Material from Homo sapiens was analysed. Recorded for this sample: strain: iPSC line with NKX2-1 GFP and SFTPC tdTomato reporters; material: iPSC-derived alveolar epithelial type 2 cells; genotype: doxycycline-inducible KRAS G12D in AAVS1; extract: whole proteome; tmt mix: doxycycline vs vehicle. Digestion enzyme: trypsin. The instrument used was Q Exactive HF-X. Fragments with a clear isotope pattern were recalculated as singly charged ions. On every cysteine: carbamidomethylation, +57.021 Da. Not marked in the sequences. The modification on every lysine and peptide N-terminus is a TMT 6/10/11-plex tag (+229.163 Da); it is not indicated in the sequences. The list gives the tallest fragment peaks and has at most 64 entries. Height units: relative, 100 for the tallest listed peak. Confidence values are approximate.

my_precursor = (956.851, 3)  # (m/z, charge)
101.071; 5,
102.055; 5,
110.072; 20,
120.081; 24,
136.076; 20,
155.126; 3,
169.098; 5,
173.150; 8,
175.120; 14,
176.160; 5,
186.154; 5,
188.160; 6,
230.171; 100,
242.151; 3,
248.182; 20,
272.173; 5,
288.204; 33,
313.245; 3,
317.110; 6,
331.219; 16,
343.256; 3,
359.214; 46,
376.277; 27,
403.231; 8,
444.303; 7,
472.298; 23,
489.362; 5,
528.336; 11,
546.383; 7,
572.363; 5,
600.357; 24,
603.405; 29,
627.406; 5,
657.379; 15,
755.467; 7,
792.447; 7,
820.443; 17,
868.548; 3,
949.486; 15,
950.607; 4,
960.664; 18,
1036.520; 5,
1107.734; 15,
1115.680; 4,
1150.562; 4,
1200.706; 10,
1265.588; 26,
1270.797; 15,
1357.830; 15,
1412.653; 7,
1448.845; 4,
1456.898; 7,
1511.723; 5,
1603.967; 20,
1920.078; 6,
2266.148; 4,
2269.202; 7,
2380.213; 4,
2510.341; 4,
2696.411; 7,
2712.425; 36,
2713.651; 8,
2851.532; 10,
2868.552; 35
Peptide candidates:
#1 ELQGYESNDFVSYFKGGLK	0.99
Explained intensity: 71%; Source protein: Scinderin (SCIN, Q9Y6U3); Protein positions: 98-116; Precursor neutral mass: 2867.531 Da; Residues the ladder does not order: none
Marked peaks:
230.171	whole tag
359.214	b1+
2868.552	precursor+
603.405	y4+
376.277	y1+
1265.588	b9+
600.357	b3+
120.081	imm(F)
472.298	b2+
136.076	imm(Y)
1603.967	y10+
960.664	y5+
820.443	b5+
331.219	a1+
657.379	b4+
1357.830	y8+
1270.797	y7+
949.486	b6+
1107.734	y6+
792.447	a5+
444.303	a2+
546.383	y3+
1456.898	y9+
2269.202	y16+
1412.653	b10+
1920.078	y13+
317.110	int. SND
101.071	imm(Q)
489.362	y2+
572.363	a3+
102.055	imm(E)
1036.520	b7+
1511.723	b11+
2510.341	y18+
2380.213	b17+
2266.148	b15+
1150.562	b8+
242.151	int. LQ